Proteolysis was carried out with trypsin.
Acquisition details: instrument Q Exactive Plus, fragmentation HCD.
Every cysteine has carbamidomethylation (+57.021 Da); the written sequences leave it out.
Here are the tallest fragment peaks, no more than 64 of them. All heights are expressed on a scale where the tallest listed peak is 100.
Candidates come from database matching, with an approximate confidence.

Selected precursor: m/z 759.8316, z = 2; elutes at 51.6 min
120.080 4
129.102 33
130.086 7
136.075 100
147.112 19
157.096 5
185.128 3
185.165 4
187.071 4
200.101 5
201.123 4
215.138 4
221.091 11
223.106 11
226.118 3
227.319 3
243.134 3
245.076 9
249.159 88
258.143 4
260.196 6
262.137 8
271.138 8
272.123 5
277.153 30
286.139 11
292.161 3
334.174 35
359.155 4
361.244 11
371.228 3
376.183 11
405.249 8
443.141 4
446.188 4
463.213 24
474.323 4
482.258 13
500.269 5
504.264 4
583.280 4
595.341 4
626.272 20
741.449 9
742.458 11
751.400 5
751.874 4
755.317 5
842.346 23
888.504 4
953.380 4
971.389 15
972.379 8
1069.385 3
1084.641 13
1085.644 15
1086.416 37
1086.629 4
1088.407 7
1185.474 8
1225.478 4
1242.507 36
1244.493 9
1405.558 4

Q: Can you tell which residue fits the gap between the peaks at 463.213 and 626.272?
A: gap=163.059; residue=tyrosine (Y); residue mass=163.063

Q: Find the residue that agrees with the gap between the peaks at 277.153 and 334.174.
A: A difference of 57.021 is observed; it matches glycine (G), residue mass 57.021.

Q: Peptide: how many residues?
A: Its length is 13 residues.

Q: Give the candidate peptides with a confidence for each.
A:
1. LYGVDESEYSNDK | 99%

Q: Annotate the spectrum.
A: y1-H2O = 129.102 | y1-NH3 = 130.086 | Y immonium = 136.075 | y1 = 147.112 | int GV = 157.096 | int YG = 221.091 | int DE = 245.076 | a2 = 249.159 | y2 = 262.137 | int GVD = 272.123 | b2 = 277.153 | b3 = 334.174 | y3-NH3 = 359.155 | y3 = 376.183 | y4-NH3 = 446.188 | y4 = 463.213 | y5 = 626.272 | y6 = 755.317 | y7 = 842.346 | y8-H2O = 953.380 | y8 = 971.389 | y9-NH3 = 1069.385 | y9 = 1086.416 | y10 = 1185.474 | y11-NH3 = 1225.478 | y11 = 1242.507 | y12 = 1405.558

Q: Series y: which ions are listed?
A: y1, y2, y3, y4, y5, y6, y7, y8, y9, y10, y11 and y12.

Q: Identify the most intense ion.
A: The ion Y immonium accounts for m/z 136.075: the immonium ion of tyrosine.